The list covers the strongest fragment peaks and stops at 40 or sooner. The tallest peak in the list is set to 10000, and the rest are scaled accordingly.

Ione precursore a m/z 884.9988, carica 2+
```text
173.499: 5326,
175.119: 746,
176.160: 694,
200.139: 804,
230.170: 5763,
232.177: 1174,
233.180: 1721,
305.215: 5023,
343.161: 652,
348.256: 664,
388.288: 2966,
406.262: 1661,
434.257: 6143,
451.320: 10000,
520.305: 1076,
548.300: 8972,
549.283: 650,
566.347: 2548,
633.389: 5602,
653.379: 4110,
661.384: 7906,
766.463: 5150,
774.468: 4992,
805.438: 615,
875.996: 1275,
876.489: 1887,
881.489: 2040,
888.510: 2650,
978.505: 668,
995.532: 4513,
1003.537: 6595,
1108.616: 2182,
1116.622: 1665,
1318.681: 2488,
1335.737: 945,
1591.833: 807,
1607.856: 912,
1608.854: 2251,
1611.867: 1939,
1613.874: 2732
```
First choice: [+304.2071]-ENIINDLSDK[+304.2071] - 0.99
Mass error: -1.9 ppm
From protein: RB1-inducible coiled-coil protein 1 (Rb1cc1, D3ZHK4)
Protein positions: 1340-1349
Observed mass: 1767.983 Da
Stretches of unproven order: none
Assignments: whole tag (305.215) | internal IND (343.161) | a1 (406.262) | b1 (434.257) | y1 (451.320) | a2 (520.305) | b2 (548.300) | y2 (566.347) | a3 (633.389) | y3 (653.379) | b3 (661.384) | y4 (766.463) | b4 (774.468) | precursor-H2O++ (875.996) | precursor-NH3++ (876.489) | y5 (881.489) | b5 (888.510) | y6-NH3 (978.505) | y6 (995.532) | b6 (1003.537) | y7 (1108.616) | b7 (1116.622) | b9 (1318.681) | y9 (1335.737)

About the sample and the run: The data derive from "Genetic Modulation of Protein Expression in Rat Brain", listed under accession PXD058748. Organism: Rattus norvegicus. The sample: material: whole brain. Proteins were proteolysed with trypsin. Mass spectrometer: Orbitrap Fusion. Fragmentation method: HCD.